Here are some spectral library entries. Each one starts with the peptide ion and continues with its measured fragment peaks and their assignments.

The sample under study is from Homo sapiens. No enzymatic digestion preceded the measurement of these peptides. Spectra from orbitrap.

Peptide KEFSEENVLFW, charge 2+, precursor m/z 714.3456
110.07|38
112.09|4
115.09|5
120.08|100 immonium F
129.10|73
136.08|27
141.10|5
146.06|6
175.12|7
187.14|9
188.07|84
197.13|5
199.07|4
203.08|7
205.10|46 y(1)+
215.14|5
217.08|5
226.08|4
226.12|4
227.03|6
233.17|6
239.15|3
240.13|8 b(2)-H2O+
244.09|5
251.15|3
260.11|4
261.16|4
263.14|6
300.12|6
313.19|6
317.18|18
343.16|4 ENV internal
352.17|27 y(2)+
371.24|7
383.16|4
387.20|3 b(3)-H2O+
401.17|4
405.21|4 b(3)+
453.80|4
559.24|5
604.89|3
615.36|5
621.29|6 b(5)+
621.81|5
660.40|4
697.40|4
717.47|3
750.33|13 b(6)+
752.52|5
760.40|3
847.35|8 b(7)-NH3+
864.37|31 b(7)+
918.43|4 y(7)-H2O+
935.45|11 a(8)+
945.43|3 b(8)-H2O+
946.41|5 b(8)-NH3+
963.44|30 b(8)+
1031.50|4
1048.53|3 a(9)+
1076.52|9 b(9)+
1115.53|3
1119.62|3
1179.59|4
1336.80|11
Posterior probability: 99%

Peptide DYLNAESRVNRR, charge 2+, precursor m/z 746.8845
112.09|3 immonium R-NH3
116.07|2
136.08|3 immonium Y
157.11|4 y(1)-H2O+
158.09|4 y(1)-NH3+
175.12|43 y(1)+
203.08|2
228.13|2
249.16|2
251.10|16 a(2)+
274.12|2
279.10|12 b(2)+
364.22|2
385.72|3 y(6)-NH3++
392.18|3 b(3)+
494.28|2 y(8)++
506.22|2 b(4)+
571.33|1
599.32|1 y(10)-NH3++
633.09|2
659.82|2 b(11)++
660.32|4
668.36|4
680.36|2 y(11)-H2O++
686.35|2
708.36|2
737.88|8 prec-H2O++
753.41|2
769.45|2 y(6)-H2O+
787.46|8 y(6)+
814.41|2
839.45|1
882.45|2
910.49|2
949.43|2 b(8)+
953.49|3
1024.53|6
1042.54|2
1058.57|2
1065.53|2
1067.53|7
1161.60|4
1162.55|3 b(10)+
1163.59|2
1179.57|8
1203.62|2
1221.63|15
1258.62|2
1259.60|3
1276.63|31
1301.62|5 b(11)-NH3+
1317.70|16
1318.65|15 b(11)+
1336.67|46
1342.69|6
1360.71|30 y(11)-NH3+
1377.73|19 y(11)+
1414.70|14
1432.73|61
1439.70|3
1450.74|25
1457.73|21
1475.73|100
1492.76|68 prec+
Posterior probability: 99%

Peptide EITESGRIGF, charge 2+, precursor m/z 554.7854
81.07|2
83.09|2
83.67|3
83.68|6
83.68|3
83.68|11
83.69|4
83.69|8
83.70|2
86.10|11 immonium L/I
90.52|2
92.57|2
93.15|2
98.13|2
102.06|5 a(1)+
105.10|2
105.16|2
110.08|2
115.86|2
119.65|2
130.56|2
130.73|2
130.74|5
130.75|7
130.75|1
130.75|6
130.76|17
130.76|5
130.76|3
130.77|8
136.51|2
140.81|2
166.09|2 y(1)+
170.12|1
186.96|3
197.13|11
203.10|7 TE-CO internal
208.72|5
215.14|59 a(2)+
225.12|4 b(2)-H2O+
231.10|5 TE internal
242.76|2
243.13|7 b(2)+
265.90|1
273.66|1
326.17|10 b(3)-H2O+
333.58|3
358.72|2
523.02|1
523.02|5
549.32|13 y(5)+
558.67|3
636.35|43 y(6)+
636.35|19
716.13|3
747.38|4 y(7)-H2O+
757.83|3
765.38|4
765.39|28 y(7)+
796.24|3
838.11|3
866.44|100 y(8)+
966.08|4
Posterior probability: 99%

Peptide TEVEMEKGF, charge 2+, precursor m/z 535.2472
110.07|63
116.07|5
120.08|29 immonium F
126.05|4
129.10|94
136.08|15
140.07|27
167.08|6
168.07|15
170.04|4
175.12|9
183.11|9
184.07|5
185.09|17
186.12|7
201.12|15
203.10|100 a(2)+
213.09|8 b(2)-H2O+
223.11|5 y(2)+
223.16|5
226.12|11
229.12|25
229.17|6
231.10|68 b(2)+
233.10|16
235.11|17
240.13|35
251.15|4
258.15|6
261.09|15
263.10|6
275.13|3
315.17|4 EKG internal
317.14|6
317.18|5
330.17|4 b(3)+
331.16|10
340.15|3
347.19|4
351.20|36 y(3)+
360.16|6 VEM internal
384.20|5
389.19|6 MEK internal
390.13|5 EME internal
402.25|7
446.21|5 MEKG internal
459.27|5
462.24|3 y(4)-H2O+
469.23|7
480.24|10 y(4)+
501.31|6
539.29|4
556.32|76
557.24|6
600.38|8
611.29|14 y(5)+
674.32|5
693.38|14
703.37|4
715.41|13
722.32|8 y(6)-H2O+
740.33|4 y(6)+
828.49|6
839.39|5 y(7)+
Posterior probability: 99%